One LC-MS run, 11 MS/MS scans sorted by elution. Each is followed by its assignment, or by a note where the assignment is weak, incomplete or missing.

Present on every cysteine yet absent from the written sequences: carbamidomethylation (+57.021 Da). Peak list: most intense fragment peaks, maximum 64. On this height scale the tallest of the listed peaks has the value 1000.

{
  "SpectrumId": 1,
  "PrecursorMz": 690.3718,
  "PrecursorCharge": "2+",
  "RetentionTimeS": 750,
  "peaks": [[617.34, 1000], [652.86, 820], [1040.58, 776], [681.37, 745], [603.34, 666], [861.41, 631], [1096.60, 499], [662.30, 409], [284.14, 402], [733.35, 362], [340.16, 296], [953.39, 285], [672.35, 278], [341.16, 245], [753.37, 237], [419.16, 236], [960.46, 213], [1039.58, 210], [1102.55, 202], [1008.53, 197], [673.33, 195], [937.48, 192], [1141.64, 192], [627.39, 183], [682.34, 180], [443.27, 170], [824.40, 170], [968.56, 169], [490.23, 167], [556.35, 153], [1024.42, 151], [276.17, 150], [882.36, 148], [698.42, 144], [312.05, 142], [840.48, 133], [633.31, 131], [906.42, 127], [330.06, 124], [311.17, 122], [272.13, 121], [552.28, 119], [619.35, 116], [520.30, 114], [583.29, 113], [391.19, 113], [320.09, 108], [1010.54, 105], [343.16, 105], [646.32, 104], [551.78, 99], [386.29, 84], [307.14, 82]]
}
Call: AASK(+14.02)ALAAAAQAGHAG - 0.85
Ions assigned: 284.14 = y3 +HAG, 341.16 = y4 +G, 682.34 = y8, 753.37 = y9 +A, 824.40 = y10 +A, 937.48 = y11 +L, 1008.53 = y12 +A, 619.35 = y14^2 +SK(+14.02), 443.27 = b5, 556.35 = b6 +L, 627.39 = b7 +A, 698.42 = b8 +A, 840.48 = b10 +AA, 968.56 = b11 +Q, 1039.58 = b12 +A, 520.30 = b12^2, 1096.60 = b13 +G, 617.34 = b14^2 +H, 652.86 = b15^2 +A, 681.37 = p-H2O^2

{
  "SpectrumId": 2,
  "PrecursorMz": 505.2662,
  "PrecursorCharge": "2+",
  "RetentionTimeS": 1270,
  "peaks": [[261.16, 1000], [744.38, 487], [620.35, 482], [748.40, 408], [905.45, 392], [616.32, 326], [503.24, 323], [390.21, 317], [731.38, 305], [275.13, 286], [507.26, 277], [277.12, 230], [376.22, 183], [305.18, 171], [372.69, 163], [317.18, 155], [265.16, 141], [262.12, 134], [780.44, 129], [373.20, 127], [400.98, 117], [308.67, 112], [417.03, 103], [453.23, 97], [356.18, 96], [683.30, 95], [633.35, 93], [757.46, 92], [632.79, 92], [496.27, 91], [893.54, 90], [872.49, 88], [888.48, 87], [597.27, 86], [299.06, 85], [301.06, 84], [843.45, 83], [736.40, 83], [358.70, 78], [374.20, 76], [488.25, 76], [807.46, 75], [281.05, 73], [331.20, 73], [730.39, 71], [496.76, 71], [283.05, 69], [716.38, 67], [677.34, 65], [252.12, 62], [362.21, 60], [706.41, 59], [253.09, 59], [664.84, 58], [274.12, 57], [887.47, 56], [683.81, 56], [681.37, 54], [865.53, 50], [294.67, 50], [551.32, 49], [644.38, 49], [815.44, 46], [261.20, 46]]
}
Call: NFQLMATGK - 0.90
Ions assigned: 305.18 = y3 +TGK, 376.22 = y4 +A, 507.26 = y5 +M, 620.35 = y6 +L, 748.40 = y7 +Q, 262.12 = b2 +NF, 730.39 = y7-H2O, 731.38 = y7-NH3

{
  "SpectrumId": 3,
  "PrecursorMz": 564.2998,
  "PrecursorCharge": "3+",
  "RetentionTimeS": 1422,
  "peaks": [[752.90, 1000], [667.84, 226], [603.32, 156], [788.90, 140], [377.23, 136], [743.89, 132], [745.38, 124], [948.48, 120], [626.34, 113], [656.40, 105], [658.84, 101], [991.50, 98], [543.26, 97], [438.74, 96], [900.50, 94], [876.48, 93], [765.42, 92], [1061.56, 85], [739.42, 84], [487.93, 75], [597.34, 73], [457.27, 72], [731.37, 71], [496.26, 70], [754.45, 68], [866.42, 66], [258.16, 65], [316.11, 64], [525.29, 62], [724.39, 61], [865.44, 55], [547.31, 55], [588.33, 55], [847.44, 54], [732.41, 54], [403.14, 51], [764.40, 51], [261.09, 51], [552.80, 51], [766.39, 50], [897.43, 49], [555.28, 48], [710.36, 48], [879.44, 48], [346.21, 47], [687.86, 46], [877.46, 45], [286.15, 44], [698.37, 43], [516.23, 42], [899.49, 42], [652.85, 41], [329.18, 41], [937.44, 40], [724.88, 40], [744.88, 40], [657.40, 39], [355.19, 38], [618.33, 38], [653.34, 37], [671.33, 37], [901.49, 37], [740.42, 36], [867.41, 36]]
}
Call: SVGLETLDHLTHNVR - 0.99
Ions assigned: 525.29 = y4, 626.34 = y5 +T, 739.42 = y6 +L, 876.48 = y7 +H, 438.74 = y7^2, 991.50 = y8 +D, 496.26 = y8^2, 552.80 = y9^2 +L, 603.32 = y10^2 +T, 667.84 = y11^2 +E, 724.39 = y12^2 +L, 752.90 = y13^2 +G, 658.84 = y11-H2O^2, 743.89 = y13-H2O^2

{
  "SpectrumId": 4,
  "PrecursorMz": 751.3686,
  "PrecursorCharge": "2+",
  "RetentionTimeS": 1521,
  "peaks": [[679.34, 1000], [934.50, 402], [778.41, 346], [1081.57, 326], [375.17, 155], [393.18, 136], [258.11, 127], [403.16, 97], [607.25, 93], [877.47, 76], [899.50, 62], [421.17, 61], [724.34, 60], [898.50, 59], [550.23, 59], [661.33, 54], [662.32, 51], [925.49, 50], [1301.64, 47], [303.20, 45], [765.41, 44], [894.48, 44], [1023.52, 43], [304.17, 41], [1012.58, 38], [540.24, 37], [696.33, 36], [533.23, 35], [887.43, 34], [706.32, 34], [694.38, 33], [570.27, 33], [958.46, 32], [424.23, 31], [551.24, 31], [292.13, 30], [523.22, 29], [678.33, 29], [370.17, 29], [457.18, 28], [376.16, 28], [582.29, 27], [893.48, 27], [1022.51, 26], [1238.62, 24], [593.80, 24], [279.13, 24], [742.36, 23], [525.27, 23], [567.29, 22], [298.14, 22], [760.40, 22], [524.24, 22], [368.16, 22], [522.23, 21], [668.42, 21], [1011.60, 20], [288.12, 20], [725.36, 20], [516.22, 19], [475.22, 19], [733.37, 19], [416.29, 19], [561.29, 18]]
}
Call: EAGYFGVVPGTNYK - 0.99
Ions assigned: 424.23 = y3 +NYK, 525.27 = y4 +T, 582.29 = y5 +G, 679.34 = y6 +P, 778.41 = y7 +V, 877.47 = y8 +V, 934.50 = y9 +G, 1081.57 = y10 +F, 1301.64 = y12 +GY, 258.11 = b3 +EAG, 421.17 = b4 +Y, 724.34 = b7 +FGV, 661.33 = y6-H2O, 662.32 = y6-NH3, 760.40 = y7-H2O, 678.33 = y13-NH3^2, 403.16 = b4-H2O, 550.23 = b5-H2O, 607.25 = b6-H2O, 706.32 = b7-H2O, 393.18 = a4, 696.33 = a7, 742.36 = p-H2O^2, 292.13 = internal-AGY, 304.17 = internal-FGV, 368.16 = internal-GYF, 370.17 = internal-PGTN, 533.23 = internal-PGTNY

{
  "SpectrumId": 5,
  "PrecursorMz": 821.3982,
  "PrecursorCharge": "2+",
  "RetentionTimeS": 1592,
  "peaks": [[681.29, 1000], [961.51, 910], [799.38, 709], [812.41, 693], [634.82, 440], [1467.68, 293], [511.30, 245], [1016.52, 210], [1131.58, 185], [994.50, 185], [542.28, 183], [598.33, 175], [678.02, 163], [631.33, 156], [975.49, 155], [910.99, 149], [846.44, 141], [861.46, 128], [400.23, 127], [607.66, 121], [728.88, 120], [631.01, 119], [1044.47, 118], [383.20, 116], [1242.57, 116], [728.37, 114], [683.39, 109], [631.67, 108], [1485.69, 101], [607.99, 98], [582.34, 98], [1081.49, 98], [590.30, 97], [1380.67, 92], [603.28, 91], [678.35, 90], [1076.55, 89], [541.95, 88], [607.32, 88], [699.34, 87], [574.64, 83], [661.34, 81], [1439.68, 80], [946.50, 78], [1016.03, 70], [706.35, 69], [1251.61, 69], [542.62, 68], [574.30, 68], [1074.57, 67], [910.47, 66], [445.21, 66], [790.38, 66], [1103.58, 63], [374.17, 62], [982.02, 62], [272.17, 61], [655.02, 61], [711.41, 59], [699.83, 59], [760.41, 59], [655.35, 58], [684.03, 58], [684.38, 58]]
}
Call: unknown

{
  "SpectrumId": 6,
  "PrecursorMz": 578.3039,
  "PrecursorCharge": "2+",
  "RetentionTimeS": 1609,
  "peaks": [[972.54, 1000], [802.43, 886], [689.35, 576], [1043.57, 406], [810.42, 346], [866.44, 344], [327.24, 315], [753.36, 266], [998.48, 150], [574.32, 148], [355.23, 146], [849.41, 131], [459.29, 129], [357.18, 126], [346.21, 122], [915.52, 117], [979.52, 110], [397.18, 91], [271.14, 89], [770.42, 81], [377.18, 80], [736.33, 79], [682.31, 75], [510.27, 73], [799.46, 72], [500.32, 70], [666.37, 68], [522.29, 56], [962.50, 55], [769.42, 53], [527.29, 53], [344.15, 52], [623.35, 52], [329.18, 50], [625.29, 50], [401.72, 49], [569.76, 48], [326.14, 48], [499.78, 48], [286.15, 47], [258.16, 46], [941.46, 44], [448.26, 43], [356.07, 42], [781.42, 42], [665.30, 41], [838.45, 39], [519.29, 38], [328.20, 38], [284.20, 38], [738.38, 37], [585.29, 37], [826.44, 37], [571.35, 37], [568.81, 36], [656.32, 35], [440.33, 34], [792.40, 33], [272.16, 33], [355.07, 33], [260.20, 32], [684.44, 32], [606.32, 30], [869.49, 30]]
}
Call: AGLDPNNALLAS - 0.85
Ions assigned: 357.18 = b4, 682.31 = b7 +PNN, 753.36 = b8 +A, 866.44 = b9 +L, 979.52 = b10 +L, 272.16 = y3-H2O, 781.42 = y8-H2O, 736.33 = b8-NH3, 849.41 = b9-NH3, 962.50 = b10-NH3, 329.18 = a4

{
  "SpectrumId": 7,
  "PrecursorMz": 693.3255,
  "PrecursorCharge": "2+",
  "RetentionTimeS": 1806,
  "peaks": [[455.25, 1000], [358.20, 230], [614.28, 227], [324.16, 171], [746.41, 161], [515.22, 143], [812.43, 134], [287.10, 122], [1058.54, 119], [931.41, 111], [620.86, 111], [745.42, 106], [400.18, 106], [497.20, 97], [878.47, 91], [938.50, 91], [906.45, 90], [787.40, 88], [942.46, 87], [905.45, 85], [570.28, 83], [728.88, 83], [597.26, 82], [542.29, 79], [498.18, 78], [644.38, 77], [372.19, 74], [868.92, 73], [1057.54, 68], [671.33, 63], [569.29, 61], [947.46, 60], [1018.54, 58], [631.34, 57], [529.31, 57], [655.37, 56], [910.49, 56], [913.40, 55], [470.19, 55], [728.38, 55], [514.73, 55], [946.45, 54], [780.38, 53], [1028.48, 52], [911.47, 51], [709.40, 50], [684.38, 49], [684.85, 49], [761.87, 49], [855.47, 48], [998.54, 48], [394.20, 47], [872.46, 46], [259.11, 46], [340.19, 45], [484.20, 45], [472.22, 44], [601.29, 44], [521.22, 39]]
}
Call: N(+0.98)GNLDVTTDPPEL - 0.55; else NGN(+0.98)LDVTTDPPEL - 0.40
These differ only in where the modification sits.
Ions assigned (best match): 358.20 = y3 +PEL, 455.25 = y4 +P, 570.28 = y5 +D, 671.33 = y6 +T, 287.10 = b3 +N(+0.98)GN, 400.18 = b4 +L, 515.22 = b5 +D, 614.28 = b6 +V, 931.41 = b9 +TTD, 340.19 = y3-H2O, 497.20 = b5-H2O, 498.18 = b5-NH3, 597.26 = b6-NH3, 913.40 = b9-H2O, 259.11 = a3, 372.19 = a4, 324.16 = internal-PPE

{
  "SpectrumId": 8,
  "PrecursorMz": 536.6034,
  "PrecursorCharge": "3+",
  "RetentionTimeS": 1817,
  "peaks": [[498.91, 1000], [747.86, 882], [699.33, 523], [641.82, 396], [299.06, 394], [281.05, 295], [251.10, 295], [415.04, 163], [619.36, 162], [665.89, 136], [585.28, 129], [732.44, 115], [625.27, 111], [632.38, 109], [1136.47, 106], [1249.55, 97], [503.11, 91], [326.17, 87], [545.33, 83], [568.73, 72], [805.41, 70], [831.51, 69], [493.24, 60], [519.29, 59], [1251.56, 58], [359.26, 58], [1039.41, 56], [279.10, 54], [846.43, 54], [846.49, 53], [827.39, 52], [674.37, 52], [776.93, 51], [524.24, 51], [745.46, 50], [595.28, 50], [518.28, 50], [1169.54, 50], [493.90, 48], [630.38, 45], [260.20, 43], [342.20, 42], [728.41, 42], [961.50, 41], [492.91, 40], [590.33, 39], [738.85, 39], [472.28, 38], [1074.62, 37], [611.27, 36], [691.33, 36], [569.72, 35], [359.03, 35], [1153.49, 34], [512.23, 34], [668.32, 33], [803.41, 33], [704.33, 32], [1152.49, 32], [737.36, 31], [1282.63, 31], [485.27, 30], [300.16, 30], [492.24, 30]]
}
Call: no reliable match

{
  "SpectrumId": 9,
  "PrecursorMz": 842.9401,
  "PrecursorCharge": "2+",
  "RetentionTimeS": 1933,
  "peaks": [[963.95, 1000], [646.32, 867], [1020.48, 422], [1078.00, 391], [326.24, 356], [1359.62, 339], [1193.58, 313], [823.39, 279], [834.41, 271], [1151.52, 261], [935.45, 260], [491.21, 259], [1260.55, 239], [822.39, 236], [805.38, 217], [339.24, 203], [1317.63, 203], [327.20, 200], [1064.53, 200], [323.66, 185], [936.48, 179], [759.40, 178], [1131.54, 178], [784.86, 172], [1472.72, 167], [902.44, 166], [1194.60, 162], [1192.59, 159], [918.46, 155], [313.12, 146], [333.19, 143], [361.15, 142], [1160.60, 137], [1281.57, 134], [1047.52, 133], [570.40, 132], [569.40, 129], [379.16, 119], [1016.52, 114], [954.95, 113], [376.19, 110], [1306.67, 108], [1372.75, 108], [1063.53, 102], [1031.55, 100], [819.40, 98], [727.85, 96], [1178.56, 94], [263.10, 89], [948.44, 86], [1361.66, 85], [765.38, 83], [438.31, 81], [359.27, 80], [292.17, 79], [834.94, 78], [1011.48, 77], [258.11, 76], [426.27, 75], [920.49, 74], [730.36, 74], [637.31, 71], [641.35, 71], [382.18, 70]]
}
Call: VLIVEDNPHIIEMY - 0.65
Ions assigned: 313.12 = y2 +MY, 805.38 = y6, 902.44 = y7 +P, 1260.55 = y10 +EDN, 1359.62 = y11 +V, 1472.72 = y12 +I, 326.24 = b3 +VLI, 1372.75 = b12, 727.85 = y12-H2O^2, 834.41 = p-NH3^2

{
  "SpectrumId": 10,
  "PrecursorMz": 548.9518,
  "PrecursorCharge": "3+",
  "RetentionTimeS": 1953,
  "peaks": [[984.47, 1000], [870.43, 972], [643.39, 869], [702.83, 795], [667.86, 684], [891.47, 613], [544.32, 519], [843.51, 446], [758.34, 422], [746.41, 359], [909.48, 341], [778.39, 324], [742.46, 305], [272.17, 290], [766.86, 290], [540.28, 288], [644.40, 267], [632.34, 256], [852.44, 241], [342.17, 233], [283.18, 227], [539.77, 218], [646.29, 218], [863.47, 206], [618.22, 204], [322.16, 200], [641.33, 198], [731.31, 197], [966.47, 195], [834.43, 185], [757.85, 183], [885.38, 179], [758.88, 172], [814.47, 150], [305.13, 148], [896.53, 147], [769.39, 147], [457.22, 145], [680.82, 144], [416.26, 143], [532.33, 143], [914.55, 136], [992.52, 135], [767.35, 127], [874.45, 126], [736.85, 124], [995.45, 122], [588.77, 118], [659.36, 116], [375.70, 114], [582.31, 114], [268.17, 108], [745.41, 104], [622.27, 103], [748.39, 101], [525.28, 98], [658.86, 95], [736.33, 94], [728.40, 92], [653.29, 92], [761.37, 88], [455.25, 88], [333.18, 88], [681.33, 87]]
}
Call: MGN(+0.98)GAGELATVVQQLR - 0.90
Ions assigned: 416.26 = y3 +QLR, 544.32 = y4 +Q, 643.39 = y5 +V, 742.46 = y6 +V, 843.51 = y7 +T, 914.55 = y8 +A, 618.22 = b7, 731.31 = b8 +L, 896.53 = y8-H2O, 748.39 = y15-H2O^2, 885.38 = b10-H2O

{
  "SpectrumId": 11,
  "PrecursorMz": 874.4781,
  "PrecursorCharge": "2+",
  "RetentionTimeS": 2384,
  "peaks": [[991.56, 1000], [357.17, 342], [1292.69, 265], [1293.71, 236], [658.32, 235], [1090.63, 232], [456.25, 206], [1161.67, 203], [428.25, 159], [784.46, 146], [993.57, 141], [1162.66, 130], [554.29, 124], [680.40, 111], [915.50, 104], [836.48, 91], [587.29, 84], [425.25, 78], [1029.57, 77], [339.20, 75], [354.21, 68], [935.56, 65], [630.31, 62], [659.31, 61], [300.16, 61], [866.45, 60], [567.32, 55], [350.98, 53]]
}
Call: DLAGVMAVPQLVEIGVH - 0.99
Ions assigned: 425.25 = y4, 554.29 = y5 +E, 991.56 = y9, 1090.63 = y10 +V, 1161.67 = y11 +A, 1292.69 = y12 +M, 300.16 = b3 +DLA, 357.17 = b4 +G, 456.25 = b5 +V, 587.29 = b6 +M, 658.32 = b7 +A, 428.25 = a5, 339.20 = internal-PQL, 567.32 = internal-PQLVE, 680.40 = internal-PQLVEI

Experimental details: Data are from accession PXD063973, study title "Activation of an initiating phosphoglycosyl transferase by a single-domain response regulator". Source species: Myxococcus xanthus DK 1622. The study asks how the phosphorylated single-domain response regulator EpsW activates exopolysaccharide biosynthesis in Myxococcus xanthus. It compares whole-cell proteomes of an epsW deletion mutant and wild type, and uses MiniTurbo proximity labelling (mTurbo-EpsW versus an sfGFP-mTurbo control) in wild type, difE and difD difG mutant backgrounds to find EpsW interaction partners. Experimental condition: strain: DK1622 background; material: cells. Proteolysis was carried out with trypsin. Spectra from Orbitrap Exploris 480, fragmentation method HCD.